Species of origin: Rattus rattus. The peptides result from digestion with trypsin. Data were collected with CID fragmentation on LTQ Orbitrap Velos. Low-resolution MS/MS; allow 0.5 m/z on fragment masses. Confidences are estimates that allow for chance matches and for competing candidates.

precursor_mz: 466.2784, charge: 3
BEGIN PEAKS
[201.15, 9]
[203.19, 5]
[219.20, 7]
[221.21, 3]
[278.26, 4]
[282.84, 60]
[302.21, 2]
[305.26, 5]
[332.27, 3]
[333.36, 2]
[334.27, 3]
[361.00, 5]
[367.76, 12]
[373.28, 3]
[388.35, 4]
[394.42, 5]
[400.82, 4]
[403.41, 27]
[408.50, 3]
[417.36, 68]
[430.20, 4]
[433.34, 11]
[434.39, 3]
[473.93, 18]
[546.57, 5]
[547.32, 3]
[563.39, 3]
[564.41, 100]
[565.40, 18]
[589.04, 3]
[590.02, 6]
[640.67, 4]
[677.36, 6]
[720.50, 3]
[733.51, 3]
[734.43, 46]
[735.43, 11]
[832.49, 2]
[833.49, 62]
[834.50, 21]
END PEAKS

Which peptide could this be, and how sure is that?
(+304.21)-QDEGVLK(+304.21)
Assignment confidence: confident, 98%

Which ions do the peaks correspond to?
y2++ = 282.84, y3++ = 332.27, y4++ = 361.00, b4++ = 367.76, b5++ = 417.36, b1+ = 433.34, b6++ or y6-H2O++ = 473.93, y2+ = 564.41, y2+ iso1 = 565.40, b3+ = 677.36, y4+ = 720.50, b4+ = 734.43, b4+ iso1 = 735.43, b5+ = 833.49, b5+ iso1 = 834.50